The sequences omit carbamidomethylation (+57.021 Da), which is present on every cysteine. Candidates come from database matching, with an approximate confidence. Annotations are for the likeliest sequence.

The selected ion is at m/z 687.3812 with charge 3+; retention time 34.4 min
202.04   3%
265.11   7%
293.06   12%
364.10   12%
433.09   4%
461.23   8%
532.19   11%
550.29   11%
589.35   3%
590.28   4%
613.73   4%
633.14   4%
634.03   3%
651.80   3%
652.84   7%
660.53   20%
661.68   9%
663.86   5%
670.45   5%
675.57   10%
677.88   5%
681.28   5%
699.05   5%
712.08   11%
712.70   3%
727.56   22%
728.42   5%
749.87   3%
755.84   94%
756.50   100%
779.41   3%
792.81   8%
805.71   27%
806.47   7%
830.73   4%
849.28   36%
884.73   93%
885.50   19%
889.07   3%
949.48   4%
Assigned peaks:
ion	m/z
y(11)^2+	613.73
y(12)^2+ +I	670.45
y(14)^2+ +GG	727.56
y(15)^2+ +G	755.84
y(16)^2+ +V	805.71
y(17)^2+ +S	849.28
y(18)^2+ +A	884.73
b(2) +YE	293.06
b(3) +A	364.10
b(5) +SV	550.29
b(4)-H2O	433.09
b(5)-H2O	532.19
a(2)	265.11
Best match: YEASVGGGIPIIGSLKEELK
Confidence in the match: 0.90
Modifications: none | Formula: C93H154N22O30 | Share of listed intensity explained: 56% | Observed mass: 2059.122 Da | Residues the ladder does not order: Y1-E2, P10-K20

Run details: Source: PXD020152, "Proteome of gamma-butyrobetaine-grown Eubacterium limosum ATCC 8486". organism=Eubacterium limosum. Sample conditions: strain: ATCC 8486; genome: CP019962.1; material: cells; treatment: gamma-butyrobetaine as growth substrate; dose: 50 mM; medium: defined anaerobic low salt medium. Digestion enzyme: trypsin. Source instrument: Orbitrap Fusion. The fragment scans are low resolution (about ±0.5 m/z).